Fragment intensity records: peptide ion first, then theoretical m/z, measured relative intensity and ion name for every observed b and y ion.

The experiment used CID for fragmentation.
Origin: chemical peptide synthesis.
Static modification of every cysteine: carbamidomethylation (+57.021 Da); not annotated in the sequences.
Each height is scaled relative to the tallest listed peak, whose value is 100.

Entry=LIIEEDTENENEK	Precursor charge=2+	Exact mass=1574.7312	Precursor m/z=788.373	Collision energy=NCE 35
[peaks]
227.18=5 [b2]
276.16=2 [y2]
340.26=9 [b3]
390.20=14 [y3]
469.30=13 [b4]
519.24=11 [y4]
554.23=2 [y9^2]
598.34=15 [b5]
618.75=3 [y10^2]
633.28=41 [y5]
675.29=100 [y11^2]
713.37=16 [b6]
731.83=5 [y12^2]
762.33=23 [y6]
814.42=10 [b7]
863.37=30 [y7]
943.46=19 [b8]
978.40=53 [y8]
1057.50=7 [b9]
1107.44=60 [y9]
1186.55=15 [b10]
1236.49=54 [y10]
1300.59=4 [b11]
1349.57=46 [y11]
1429.63=8 [b12]

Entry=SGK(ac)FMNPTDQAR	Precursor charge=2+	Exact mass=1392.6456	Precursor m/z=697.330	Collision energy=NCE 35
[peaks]
246.16=3 [y2]
315.17=23 [b3]
374.21=9 [y3]
453.21=4 [b8^2]
462.23=22 [b4]
489.24=6 [y4]
510.73=4 [b9^2]
540.25=2 [y9^2]
574.76=8 [b10^2]
590.29=6 [y5]
593.28=29 [b5]
610.27=2 [b11^2]
625.30=11 [y10^2]
653.81=6 [y11^2]
687.34=100 [y6]
707.32=14 [b6]
801.38=64 [y7]
804.37=4 [b7]
905.42=5 [b8]
932.43=41 [y8]
1020.45=13 [b9]
1079.49=40 [y9]
1148.50=5 [b10]
1219.54=9 [b11]

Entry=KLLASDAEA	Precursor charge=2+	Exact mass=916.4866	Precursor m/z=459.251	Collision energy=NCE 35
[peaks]
219.10=7 [y2]
242.19=4 [b2]
290.13=3 [y3]
350.21=10 [b7^2]
355.27=24 [b3]
405.16=10 [y4]
414.73=100 [b8^2]
426.31=26 [b4]
492.19=14 [y5]
513.34=21 [b5]
563.23=17 [y6]
628.37=10 [b6]
676.31=5 [y7]
699.40=33 [b7]
828.45=90 [b8]

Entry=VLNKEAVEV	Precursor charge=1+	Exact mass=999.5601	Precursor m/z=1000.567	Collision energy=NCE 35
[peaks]
327.20=2 [b3]
455.30=6 [b4]
584.34=16 [b5]
655.38=26 [b6]
674.37=5 [y6]
754.45=100 [b7]
788.41=6 [y7]
883.49=64 [b8]
901.50=4 [y8]

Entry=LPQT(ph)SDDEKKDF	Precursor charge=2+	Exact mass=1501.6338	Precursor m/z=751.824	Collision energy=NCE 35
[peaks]
281.11=5 [y2]
339.20=6 [b3]
391.19=4 [y6^2]
409.21=28 [y3]
448.70=2 [y7^2]
492.22=4 [y8^2]
520.22=6 [b4]
537.30=32 [y4]
547.72=3 [b9^2]
582.73=3 [y9^2]
607.25=7 [b5]
611.77=54 [b10^2]
646.76=100 [y10^2]
666.35=32 [y5]
669.28=93 [b11^2]
695.28=37 [y11^2]
722.28=24 [b6]
781.37=24 [y6]
837.30=27 [b7]
896.40=13 [y7]
966.35=20 [b8]
983.43=37 [y8]
1094.44=21 [b9]
1164.45=10 [y9]
1222.54=3 [b10]

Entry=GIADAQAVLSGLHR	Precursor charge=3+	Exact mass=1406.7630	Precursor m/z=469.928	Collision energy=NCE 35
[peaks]
171.11=4 [b2]
526.30=3 [y10^2]
583.82=6 [y11^2]
619.34=100 [y12^2]

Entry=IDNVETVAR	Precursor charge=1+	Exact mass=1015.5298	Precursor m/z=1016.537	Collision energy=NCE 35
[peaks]
446.27=9 [y4]
674.38=2 [y6]
771.39=17 [b7]
788.43=100 [y7]
903.45=1 [y8]

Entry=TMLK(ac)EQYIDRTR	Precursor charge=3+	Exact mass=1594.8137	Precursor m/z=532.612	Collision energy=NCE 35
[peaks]
216.64=1 [y3^2]
233.10=10 [b2]
330.69=1 [y5^2]
346.18=3 [b3]
412.22=2 [y6^2]
432.27=1 [y3]
468.73=1 [b7^2]
476.25=4 [y7^2]
516.29=4 [b4]
540.78=8 [y8^2]
625.83=27 [y9^2]
645.33=1 [b5]
682.37=100 [y10^2]
747.89=5 [y11^2]

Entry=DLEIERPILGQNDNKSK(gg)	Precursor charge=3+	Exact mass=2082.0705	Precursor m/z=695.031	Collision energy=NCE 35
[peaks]
229.12=14 [b2]
261.16=6 [y1]
348.19=7 [y2]
358.16=24 [b3]
410.20=6 [y6^2]
427.22=1 [b7^2]
471.24=10 [b4]
474.23=7 [y7^2]
476.28=6 [y3]
483.77=2 [b8^2]
502.74=16 [y8^2]
540.31=9 [b9^2]
559.28=14 [y9^2]
568.82=6 [b10^2]
590.33=14 [y4]
600.29=9 [b5]
615.83=5 [y10^2]
632.85=7 [b11^2]
664.35=23 [y11^2]
705.35=10 [y5]
742.40=30 [y12^2]
747.38=2 [b13^2]
756.39=21 [b6]
804.40=2 [b14^2]
806.92=66 [y13^2]
819.40=23 [y6]
863.47=63 [y14^2]
868.45=4 [b15^2]
911.97=18 [b16^2]
927.99=100 [y15^2]
947.45=3 [y7]
966.53=17 [b8]
1004.48=10 [y8]
1079.61=15 [b9]
1117.56=1 [y9]
1136.63=8 [b10]
1264.69=4 [b11]

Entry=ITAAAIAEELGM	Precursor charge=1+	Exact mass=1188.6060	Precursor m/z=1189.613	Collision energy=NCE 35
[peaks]
428.25=2 [b5]
541.33=6 [b6]
612.37=6 [b7]
649.29=4 [y6]
741.41=14 [b8]
762.37=3 [y7]
833.41=3 [y8]
870.46=95 [b9]
904.44=3 [y9]
975.48=2 [y10]
983.54=100 [b10]
1040.56=75 [b11]

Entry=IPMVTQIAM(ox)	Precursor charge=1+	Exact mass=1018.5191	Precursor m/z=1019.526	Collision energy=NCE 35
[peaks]
342.18=1 [b3]
350.17=2 [y3]
441.25=6 [b4]
478.23=4 [y4]
542.30=5 [b5]
579.28=14 [y5]
670.36=87 [b6]
678.35=5 [y6]
783.44=100 [b7]
809.39=7 [y7]
854.48=80 [b8]
906.44=10 [y8]